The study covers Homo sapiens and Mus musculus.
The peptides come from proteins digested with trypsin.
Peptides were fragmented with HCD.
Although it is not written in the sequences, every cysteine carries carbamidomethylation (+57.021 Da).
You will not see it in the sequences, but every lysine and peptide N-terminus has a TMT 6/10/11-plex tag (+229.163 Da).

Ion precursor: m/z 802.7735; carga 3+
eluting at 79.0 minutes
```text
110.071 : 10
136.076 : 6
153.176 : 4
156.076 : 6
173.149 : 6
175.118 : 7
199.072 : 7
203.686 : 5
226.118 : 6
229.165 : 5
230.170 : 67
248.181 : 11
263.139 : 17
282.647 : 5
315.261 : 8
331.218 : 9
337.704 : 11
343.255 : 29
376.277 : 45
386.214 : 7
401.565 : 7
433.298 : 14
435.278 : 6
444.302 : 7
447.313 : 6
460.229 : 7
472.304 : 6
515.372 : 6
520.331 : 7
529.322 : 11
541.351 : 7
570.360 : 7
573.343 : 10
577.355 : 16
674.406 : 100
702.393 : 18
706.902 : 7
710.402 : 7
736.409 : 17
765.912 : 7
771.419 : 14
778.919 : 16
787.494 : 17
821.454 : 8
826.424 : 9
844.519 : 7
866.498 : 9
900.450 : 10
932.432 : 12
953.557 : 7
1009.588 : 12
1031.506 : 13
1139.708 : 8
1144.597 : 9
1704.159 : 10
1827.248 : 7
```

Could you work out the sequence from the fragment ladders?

The precursor, m/z 802.7735 with charge state 3+, has neutral mass 2405.299 Da.

y series, read from the C-terminus, starting from water plus a proton (19.018):
y1 376.277: +357.259 = K(+229.16)
y2 433.298: +57.021 = G
y3 520.331: +87.033 = S
y4 577.355: +57.024 = G
y5 674.406: +97.051 = P
y6 787.494: +113.088 = L/I
y7 844.519: +57.025 = G
What remains between the final y ion and the whole peptide (MH+)? 1561.79 = residues left unassigned

b ions, from the N-terminus, starting at a proton (1.007):
b1 331.218: +330.211 = T with the terminal +229.16
b2 444.302: +113.084 = L/I
b3 573.343: +129.041 = E
b4 702.393: +129.050 = E

Between the cleavages of b 702.393 and y 844.519, by the precursor mass: 860.40 = residues left unassigned

Putting the steps together: TLEE<gap 860.40>GLPGSGK. This is not a full sequence. Any L could be I.

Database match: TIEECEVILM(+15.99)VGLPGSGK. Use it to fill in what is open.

860.40: C(+57.02)EVILM(+15.99)V, 860.414 by calculation
Its calculated mass is 2405.295 Da, and the precursor gives 2405.299.

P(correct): 99%
Marked peaks:
230.170 → whole tag
331.218 → b1
337.704 → y5 2+
376.277 → y1
433.298 → y2
444.302 → b2
520.331 → y3
573.343 → b3
577.355 → y4
674.406 → y5
702.393 → b4
787.494 → y6
844.519 → y7
1139.708 → y10-CH4SO